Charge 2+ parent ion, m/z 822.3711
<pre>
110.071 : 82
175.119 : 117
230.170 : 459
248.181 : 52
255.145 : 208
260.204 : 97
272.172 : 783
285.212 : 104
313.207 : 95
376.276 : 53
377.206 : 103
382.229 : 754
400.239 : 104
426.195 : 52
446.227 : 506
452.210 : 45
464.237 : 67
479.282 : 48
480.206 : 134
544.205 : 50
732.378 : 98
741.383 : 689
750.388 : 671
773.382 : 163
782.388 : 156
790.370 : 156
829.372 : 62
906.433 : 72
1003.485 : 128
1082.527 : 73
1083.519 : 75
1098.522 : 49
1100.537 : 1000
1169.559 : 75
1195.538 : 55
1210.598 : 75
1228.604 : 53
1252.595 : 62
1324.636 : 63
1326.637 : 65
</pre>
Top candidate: (+229.16)-M(+15.99)S(+79.97)PPPSSFSEPR, 0.99
Modified residues: a TMT 6/10/11-plex tag on the N-terminus, oxidation on M1 and phosphorylation on S2 | Molecular formula: C65[13C]4H108N16[15N]O25PS | Calculated mass: 1642.7265 Da | Mass error: +0.7 ppm | Bond coverage: 6 of 11 | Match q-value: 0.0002
Ion assignments: y1 (175.119), y2 (272.172), y8 (906.433), y9 (1003.485), y10 (1100.537), b1 (377.206), b2 (544.205), y2-NH3 (255.145), y10-H2O (1082.527), y10-NH3 (1083.519), y11-H3PO4 (1169.559), b2-H3PO4 (446.227), b2-CH4SO (480.206), prec-H3PO4++ (773.382), prec-CH4SO++ (790.370), cleaved tag (230.170)

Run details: The sample analysed here came from Rattus norvegicus. Sample conditions: strain: INS-1E; material: cell lysate; medium: Krebs-Ringer bicarbonate HEPES buffer; extract: TiO2 phosphopeptide-enriched; multiplexed conditions: high glucose 16.7 mM and low glucose 2.5 mM at 5, 30 and 60 min. Proteolytic enzyme: trypsin. The spectra were recorded on LTQ Orbitrap Elite.